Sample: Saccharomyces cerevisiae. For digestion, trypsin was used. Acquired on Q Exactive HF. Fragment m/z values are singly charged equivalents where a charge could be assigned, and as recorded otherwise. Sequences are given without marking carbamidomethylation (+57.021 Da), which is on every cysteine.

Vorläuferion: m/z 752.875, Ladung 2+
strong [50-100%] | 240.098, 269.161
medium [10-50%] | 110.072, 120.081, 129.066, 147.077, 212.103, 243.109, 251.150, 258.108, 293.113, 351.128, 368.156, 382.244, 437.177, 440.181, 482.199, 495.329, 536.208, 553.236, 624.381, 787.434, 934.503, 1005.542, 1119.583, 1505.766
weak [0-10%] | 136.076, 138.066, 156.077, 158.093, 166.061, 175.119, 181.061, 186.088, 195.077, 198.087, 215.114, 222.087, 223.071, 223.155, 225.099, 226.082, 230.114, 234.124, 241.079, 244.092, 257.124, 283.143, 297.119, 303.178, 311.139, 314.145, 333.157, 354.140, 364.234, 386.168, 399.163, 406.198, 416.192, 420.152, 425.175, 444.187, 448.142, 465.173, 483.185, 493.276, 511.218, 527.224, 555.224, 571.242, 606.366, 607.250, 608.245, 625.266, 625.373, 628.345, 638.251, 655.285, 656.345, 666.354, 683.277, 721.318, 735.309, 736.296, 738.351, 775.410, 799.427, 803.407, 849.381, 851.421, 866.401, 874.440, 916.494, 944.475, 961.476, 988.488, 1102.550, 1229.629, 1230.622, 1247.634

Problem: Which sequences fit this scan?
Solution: EQQNAFYEILHL (confidence 99%)

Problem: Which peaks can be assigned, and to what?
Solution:
110.072  immonium H
120.081  immonium F
136.076  immonium Y
158.093  internal NA-CO
186.088  internal NA
215.114  internal QN-CO
230.114  a2
240.098  b2-H2O
241.079  b2-NH3
243.109  internal QN
251.150  y2-H2O
257.124  internal QQ
258.108  b2
269.161  y2
283.143  internal FY-CO
293.113  internal YE
311.139  internal FY
314.145  internal QNA
333.157  internal NAF
364.234  y3-H2O
368.156  b3-H2O
382.244  y3
386.168  b3
406.198  internal YEI
440.181  internal FYE
482.199  b4-H2O
483.185  b4-NH3
493.276  internal EILH
495.329  y4
511.218  internal AFYE
553.236  b5-H2O
571.242  b5
606.366  y5-H2O
787.434  y6
916.494  y7-H2O
934.503  y7
1005.542  y8
1102.550  y9-NH3
1119.583  y9
1229.629  y10-H2O
1230.622  y10-NH3
1247.634  y10

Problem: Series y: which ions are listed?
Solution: y2, y3, y4, y6, y7, y8, y9 and y10.

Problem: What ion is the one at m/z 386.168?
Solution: The peak at m/z 386.168 comes from b3, that is, the first 3 residues (EQQ), charge 1+.

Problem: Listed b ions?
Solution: b2, b3 and b5.

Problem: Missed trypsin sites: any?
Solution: It has none.